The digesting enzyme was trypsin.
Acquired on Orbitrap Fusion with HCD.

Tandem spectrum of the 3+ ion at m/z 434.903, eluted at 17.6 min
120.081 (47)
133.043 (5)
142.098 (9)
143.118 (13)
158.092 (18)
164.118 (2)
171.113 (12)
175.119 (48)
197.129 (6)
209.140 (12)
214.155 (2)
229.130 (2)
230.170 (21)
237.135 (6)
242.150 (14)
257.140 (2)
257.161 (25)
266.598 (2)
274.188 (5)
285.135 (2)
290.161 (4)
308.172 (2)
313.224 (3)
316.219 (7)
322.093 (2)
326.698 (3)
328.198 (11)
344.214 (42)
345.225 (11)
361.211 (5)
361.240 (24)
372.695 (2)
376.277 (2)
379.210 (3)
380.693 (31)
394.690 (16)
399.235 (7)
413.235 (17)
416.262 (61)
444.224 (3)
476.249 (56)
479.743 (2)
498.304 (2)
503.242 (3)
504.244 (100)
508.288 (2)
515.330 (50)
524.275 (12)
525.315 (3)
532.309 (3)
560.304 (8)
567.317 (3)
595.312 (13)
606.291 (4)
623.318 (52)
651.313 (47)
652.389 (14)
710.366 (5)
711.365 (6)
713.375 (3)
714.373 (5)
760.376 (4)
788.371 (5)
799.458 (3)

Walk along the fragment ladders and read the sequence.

The precursor sits at m/z 434.903 with charge 3+, so the neutral mass is 1301.687 Da.

y series, reading in from the C-terminus, initial value water plus a proton (19.018):
y1 175.119: +156.101 = R
y2 274.188: +99.069 = V
y3 345.225: +71.037 = A
y4 416.262: +71.037 = A
y5 515.330: +99.068 = V
y6 652.389: +137.059 = H
y7 799.458: +147.069 = F
MH+ exceeds the last y ion by 503.24, corresponding to possibly C(+57.02) + N, after taking off the terminal +229.16 (order not shown)

b series (read from the N-terminus; start 1.007, a proton):
b1 344.214: +343.207 = N with the terminal +229.16
b2 504.244: +160.030 = C(+57.02)
b3 651.313: +147.069 = F
b4 788.371: +137.058 = H

So the match is [TMT6plex]-NC[Carbamidomethyl]FHVAAVR, and its mass works out to 1301.687 Da.

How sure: near certain, 99%
Annotated peaks: 175.119 y1; 274.188 y2; 345.225 y3; 416.262 y4; 515.330 y5; 652.389 y6; 326.698 y6^2; 799.458 y7; 344.214 b1; 504.244 b2; 651.313 b3; 788.371 b4; 394.690 b4^2; 444.224 b5^2; 479.743 b6^2; 158.092 y1-NH3; 257.161 y2-NH3; 328.198 y3-NH3; 399.235 y4-NH3; 498.304 y5-NH3; 316.219 a1; 476.249 a2; 623.318 a3; 760.376 a4; 143.118 int. VA-CO; 171.113 int. VA; 209.140 int. HV-CO; 237.135 int. HV; 242.150 int. VAA; 257.140 int. FH-CO; 285.135 int. FH; 308.172 int. HVA; 379.210 int. HVAA; 120.081 imm F; 133.043 imm C(cam); 230.170 intact tag